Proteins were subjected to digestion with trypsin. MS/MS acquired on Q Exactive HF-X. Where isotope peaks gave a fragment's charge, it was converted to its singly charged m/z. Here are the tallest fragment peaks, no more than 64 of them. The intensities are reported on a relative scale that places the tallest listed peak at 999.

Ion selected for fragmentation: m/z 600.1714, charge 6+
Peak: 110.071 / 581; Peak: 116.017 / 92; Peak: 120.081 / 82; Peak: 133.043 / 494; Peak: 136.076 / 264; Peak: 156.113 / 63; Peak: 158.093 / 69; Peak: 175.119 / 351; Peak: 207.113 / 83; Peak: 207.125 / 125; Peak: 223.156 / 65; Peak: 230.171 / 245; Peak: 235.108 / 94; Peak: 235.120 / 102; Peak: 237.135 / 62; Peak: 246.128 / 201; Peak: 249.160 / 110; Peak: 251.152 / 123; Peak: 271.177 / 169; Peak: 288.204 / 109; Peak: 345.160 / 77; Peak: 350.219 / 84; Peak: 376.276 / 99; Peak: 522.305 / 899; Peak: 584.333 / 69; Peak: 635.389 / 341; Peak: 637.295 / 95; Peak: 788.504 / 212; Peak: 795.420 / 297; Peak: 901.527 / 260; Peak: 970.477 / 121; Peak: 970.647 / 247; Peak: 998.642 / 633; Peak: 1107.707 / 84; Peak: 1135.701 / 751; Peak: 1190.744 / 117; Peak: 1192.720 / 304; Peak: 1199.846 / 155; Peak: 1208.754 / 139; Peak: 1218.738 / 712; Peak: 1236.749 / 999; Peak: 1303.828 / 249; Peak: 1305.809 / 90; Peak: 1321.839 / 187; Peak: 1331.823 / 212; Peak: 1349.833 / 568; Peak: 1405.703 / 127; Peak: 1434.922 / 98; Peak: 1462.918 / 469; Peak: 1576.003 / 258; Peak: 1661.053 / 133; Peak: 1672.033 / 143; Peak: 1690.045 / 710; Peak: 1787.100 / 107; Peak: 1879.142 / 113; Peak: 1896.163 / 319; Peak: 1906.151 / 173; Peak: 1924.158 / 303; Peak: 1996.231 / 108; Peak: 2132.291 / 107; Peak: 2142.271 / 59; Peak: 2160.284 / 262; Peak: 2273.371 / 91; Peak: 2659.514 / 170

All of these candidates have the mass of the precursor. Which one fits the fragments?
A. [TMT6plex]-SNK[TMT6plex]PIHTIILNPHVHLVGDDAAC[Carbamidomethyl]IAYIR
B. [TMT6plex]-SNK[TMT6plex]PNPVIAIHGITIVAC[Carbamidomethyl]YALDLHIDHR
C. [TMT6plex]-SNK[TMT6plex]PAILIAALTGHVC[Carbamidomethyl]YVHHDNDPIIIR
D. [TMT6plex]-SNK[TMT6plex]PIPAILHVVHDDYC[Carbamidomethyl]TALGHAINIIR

Option A: [TMT6plex]-SNK[TMT6plex]PIHTIILNPHVHLVGDDAAC[Carbamidomethyl]IAYIR. How many b and y ions match? 18 for A, 2 for B, 3 for C and 5 for D.

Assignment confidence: 0.99
Annotation: [(1236.749, "b7"), (522.305, "y4"), (1135.701, "b6"), (1218.738, "b7-H2O"), (1690.045, "b11"), (998.642, "b5"), (110.071, "imm(H)"), (1349.833, "b8"), (133.043, "imm(C(cam))"), (1462.918, "b9"), (175.119, "y1"), (635.389, "y5"), (1896.163, "a13"), (1924.158, "b13"), (795.420, "y6"), (136.076, "imm(Y)"), (2160.284, "b15"), (1576.003, "b10"), (970.647, "a5"), (230.171, "tag ion"), (788.504, "b3"), (1331.823, "b8-H2O"), (1321.839, "a8"), (1906.151, "b13-H2O"), (2659.514, "b20"), (271.177, "y2-NH3"), (1672.033, "b11-H2O"), (1208.754, "a7"), (207.125, "int(PH-CO)"), (251.152, "int(IH)"), (288.204, "y2"), (1787.100, "b12"), (2132.291, "a15"), (235.120, "int(PH)"), (1434.922, "a9"), (235.108, "int(AY)"), (2273.371, "b16"), (350.219, "int(VHL)"), (1107.707, "a6"), (207.113, "int(AY-CO)"), (345.160, "int(AC[Carbamidomethyl]I)"), (158.093, "y1-NH3"), (584.333, "int(PHVHL)"), (223.156, "int(IH-CO)"), (237.135, "int(HV)"), (2142.271, "b15-H2O")]